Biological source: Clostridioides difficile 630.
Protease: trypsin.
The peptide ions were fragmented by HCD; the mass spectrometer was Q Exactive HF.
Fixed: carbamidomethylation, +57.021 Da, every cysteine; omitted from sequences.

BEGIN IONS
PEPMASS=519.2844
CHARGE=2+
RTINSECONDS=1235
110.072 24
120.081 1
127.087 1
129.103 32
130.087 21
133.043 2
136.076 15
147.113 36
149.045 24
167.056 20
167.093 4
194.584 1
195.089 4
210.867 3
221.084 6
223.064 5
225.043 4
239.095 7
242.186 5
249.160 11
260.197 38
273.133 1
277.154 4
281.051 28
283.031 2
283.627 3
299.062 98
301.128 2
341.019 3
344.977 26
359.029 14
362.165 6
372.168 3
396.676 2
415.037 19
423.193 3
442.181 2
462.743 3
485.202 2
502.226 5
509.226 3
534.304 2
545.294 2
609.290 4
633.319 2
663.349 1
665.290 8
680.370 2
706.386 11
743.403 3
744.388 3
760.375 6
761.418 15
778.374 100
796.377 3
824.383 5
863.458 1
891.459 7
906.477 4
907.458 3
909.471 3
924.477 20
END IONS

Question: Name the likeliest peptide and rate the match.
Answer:
#1 IYTREDIK (prob. 99%)

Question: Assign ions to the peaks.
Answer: y1-H2O+ at 129.103, y1-NH3+ at 130.087, Imm-Y at 136.076, y1+ at 147.113, y2-H2O+ at 242.186, a2+ at 249.160, y2+ at 260.197, b2+ at 277.154, y7++ at 462.743, internal-TRED at 502.226, b4+ at 534.304, b5+ at 663.349, y6-H2O+ at 743.403, y6-NH3+ at 744.388, y6+ at 761.418, b6+ at 778.374, a7+ at 863.458, b7+ at 891.459, y7-H2O+ at 906.477, y7-NH3+ at 907.458, y7+ at 924.477